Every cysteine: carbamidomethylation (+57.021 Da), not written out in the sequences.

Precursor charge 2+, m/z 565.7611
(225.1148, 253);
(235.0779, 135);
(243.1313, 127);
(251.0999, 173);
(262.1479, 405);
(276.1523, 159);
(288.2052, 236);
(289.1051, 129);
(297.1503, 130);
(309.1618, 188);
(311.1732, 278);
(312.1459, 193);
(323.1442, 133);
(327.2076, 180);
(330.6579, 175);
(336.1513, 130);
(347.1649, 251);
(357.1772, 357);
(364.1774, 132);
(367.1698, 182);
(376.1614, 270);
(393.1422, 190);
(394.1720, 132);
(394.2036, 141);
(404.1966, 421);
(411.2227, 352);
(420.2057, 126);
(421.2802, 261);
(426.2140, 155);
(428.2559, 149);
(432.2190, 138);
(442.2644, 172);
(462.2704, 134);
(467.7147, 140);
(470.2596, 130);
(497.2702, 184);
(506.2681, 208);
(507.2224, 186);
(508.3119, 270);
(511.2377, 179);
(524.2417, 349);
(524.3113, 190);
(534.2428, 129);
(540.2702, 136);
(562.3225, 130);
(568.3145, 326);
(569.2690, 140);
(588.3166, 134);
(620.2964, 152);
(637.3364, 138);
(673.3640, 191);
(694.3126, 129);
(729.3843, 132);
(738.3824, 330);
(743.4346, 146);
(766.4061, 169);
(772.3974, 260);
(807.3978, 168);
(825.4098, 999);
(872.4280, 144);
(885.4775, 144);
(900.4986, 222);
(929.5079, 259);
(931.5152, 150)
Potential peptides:
  SAM(ox)STLFDSR, probability 0.99
Modified residues: oxidation on M3; Monoisotopic mass: 1129.5074 Da; Error: +0.2 ppm; Share of listed intensity explained: 25%; Bonds covered: 5 of 9; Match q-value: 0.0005; Precursor neutral mass: 1129.508 Da; Stretches of unproven order: S1-M3, F7-D8, S9-R10
Peak labels: 262.1479 = y2; 393.1422 = b4; 404.1966 = y7-18^2; 507.2224 = y4-17; 524.2417 = y4; 620.2964 = y5-17; 637.3364 = y5; 738.3824 = y6; 807.3978 = y7-18; 825.4098 = y7

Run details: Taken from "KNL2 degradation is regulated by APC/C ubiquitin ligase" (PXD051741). Sample origin: Arabidopsis thaliana. Sample conditions: extract: IgG bead affinity purification, in-gel tryptic digest. Proteolysis: trypsin. Acquisition instrument: maXis.